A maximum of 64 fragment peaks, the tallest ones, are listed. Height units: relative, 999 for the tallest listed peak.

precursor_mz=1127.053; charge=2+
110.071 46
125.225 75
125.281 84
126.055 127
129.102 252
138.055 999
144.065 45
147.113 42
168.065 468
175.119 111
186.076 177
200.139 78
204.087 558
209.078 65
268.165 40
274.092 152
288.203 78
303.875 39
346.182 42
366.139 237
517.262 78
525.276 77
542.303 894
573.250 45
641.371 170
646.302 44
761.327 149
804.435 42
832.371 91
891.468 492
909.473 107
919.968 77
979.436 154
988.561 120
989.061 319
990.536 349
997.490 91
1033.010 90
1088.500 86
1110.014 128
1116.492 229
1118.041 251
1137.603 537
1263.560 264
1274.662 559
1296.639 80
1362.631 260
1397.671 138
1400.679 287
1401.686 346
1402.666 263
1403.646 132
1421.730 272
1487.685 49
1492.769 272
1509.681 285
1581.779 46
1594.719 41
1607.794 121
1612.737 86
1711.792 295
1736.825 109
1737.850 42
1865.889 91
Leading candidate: TSAKEEDAFHFVSYVPVNGR
Chance of being right: 99%
Molecular formula: C101H149N27O32
Backbone bonds with an ion: 16 of 19
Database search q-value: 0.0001
Protein: Ubiquitin carboxyl-terminal hydrolase isozyme L5 (UCHL5, Q9Y5K5)
Organism: Homo sapiens
Precursor neutral mass: 2252.091 Da
Fragment matches:
  542.303 y5
  1274.662 y11
  1137.603 y10
  891.468 y8
  990.536 y9
  1711.792 b15
  1421.730 y12
  1492.769 y13
  1263.560 b11
  1362.631 b12
  1118.041 prec-18^2
  1116.492 b10
  641.371 y6
  979.436 b9
  761.327 b7
  1607.794 y14
  175.119 y1
  1736.825 y15
  832.371 b8
  1865.889 y16
  997.490 y17^2
  1033.010 y18^2
  1612.737 b14
  1088.500 a10
  200.139 int(AK)
  517.262 b5
  525.276 y5-17
  110.071 immonium H
  646.302 b6
  346.182 y3
  804.435 y7
  1594.719 b14-18

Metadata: Derived from Homo sapiens. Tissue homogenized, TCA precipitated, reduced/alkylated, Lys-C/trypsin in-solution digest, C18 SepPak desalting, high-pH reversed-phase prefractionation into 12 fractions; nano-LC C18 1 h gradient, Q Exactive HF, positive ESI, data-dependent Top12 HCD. The sample: material: right atrium biopsy; clinical group: mitral valve regurgitation; fraction: 10. Digestion was done with trypsin. Acquired with HCD fragmentation.